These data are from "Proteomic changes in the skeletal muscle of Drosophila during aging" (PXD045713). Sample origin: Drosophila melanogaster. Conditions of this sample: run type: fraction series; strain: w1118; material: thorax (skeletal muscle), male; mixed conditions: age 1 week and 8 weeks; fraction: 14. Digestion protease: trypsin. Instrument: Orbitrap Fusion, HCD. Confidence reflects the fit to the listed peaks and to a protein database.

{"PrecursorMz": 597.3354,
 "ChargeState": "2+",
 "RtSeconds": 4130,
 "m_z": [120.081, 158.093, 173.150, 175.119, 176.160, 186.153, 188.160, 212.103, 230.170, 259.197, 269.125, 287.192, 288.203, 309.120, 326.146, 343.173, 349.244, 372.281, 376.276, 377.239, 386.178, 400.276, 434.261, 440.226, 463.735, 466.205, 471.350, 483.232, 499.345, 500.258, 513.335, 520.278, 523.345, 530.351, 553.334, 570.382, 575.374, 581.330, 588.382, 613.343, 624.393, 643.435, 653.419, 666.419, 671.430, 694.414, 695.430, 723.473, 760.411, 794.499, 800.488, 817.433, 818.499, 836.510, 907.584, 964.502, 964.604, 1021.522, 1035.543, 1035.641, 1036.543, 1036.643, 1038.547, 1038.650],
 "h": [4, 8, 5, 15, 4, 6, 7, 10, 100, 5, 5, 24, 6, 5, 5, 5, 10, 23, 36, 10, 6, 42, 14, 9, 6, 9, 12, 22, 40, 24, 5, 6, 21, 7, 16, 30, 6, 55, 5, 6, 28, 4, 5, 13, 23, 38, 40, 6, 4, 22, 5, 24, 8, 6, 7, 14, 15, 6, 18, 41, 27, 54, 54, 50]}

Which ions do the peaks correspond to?
175.119 [y1+] | 500.258 [y5+] | 613.343 [y6+] | 760.411 [y7+] | 817.433 [y8+] | 377.239 [b1+] | 434.261 [b2+] | 581.330 [b3+] | 694.414 [b4+] | 158.093 [y1-NH3+] | 386.178 [y4-NH3+] | 483.232 [y5-NH3+] | 349.244 [a1+] | 553.334 [a3+] | 666.419 [a4+] | 269.125 [internal PNG] | 326.146 [internal PNGG] | 120.081 [immonium F] | 230.170 [intact tag]

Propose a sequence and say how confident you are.
[TMT6plex]-FGFIPNGGR
Confidence in the match: 99%
Probable second peptide in the scan: [TMT6plex]-GLVATFK[TMT6plex], charge 2, m/z 597.39; its peaks: 376.276 [y1+] | 400.276 [b2+] | 499.345 [b3+] | 523.345 [y2+] | 570.382 [b4+] | 624.393 [y3+] | 671.430 [b5+] | 695.430 [y4+] | 794.499 [y5+] | 818.499 [b6+] | 907.584 [y6+]